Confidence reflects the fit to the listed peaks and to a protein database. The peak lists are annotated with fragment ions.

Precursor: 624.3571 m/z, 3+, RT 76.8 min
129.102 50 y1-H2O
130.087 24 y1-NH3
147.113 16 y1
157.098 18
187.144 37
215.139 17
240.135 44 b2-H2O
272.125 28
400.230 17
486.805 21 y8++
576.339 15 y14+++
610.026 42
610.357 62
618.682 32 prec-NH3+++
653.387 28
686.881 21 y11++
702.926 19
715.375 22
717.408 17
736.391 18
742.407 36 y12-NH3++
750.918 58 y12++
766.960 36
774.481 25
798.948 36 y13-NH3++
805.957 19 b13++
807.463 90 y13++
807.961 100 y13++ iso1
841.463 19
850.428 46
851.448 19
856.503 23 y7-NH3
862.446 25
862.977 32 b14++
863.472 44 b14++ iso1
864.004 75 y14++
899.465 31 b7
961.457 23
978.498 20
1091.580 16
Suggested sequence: [Carbamyl]-TLIQERDVVIRLMNK
Confidence: confident, 99%
Mods: carbamylation on the N-terminus | Elemental formula: C80H143N25O24S | Monoisotopic mass: 1870.0459 Da | Precursor error: +1.9 ppm | Share of listed intensity explained: 58% | Protein: SWI/SNF-related matrix-associated actin-dependent regulator of chromatin subfamily A containing DEAD/H box 1 (SMARCAD1, Q9H4L7) | Order not fixed by the main ion series: E5-D7, V8-M13

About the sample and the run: The sample comes from Homo sapiens. Proteolysis was carried out with trypsin. Dissociation method: HCD.